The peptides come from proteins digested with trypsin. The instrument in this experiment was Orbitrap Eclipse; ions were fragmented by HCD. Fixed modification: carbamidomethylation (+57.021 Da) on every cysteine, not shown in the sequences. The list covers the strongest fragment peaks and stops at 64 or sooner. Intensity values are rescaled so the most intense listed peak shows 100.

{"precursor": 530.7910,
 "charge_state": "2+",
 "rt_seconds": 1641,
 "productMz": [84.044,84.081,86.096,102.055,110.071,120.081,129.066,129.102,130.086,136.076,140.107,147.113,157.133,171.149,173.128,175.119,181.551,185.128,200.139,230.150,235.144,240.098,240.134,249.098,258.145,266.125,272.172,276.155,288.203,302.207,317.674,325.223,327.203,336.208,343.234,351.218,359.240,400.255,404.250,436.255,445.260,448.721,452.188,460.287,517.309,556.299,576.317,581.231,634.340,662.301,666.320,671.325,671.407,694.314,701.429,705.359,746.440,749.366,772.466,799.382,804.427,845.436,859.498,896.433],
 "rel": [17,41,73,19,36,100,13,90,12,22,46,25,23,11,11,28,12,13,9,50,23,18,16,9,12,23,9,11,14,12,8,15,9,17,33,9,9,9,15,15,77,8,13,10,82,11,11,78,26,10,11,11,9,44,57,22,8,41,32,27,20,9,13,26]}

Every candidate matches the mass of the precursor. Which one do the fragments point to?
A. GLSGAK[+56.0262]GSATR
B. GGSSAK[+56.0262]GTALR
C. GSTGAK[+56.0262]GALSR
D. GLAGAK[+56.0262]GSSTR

B fits best. Ion matches (b and y): 2 for A, 9 for B, 1 for C and 1 for D.

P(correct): 90%
Interpreted peaks:
86.096: imm L/I
175.119: y1
288.203: y2
351.218: y6^2
359.240: y3
460.287: y4
517.309: y5
701.429: y6
772.466: y7
859.498: y8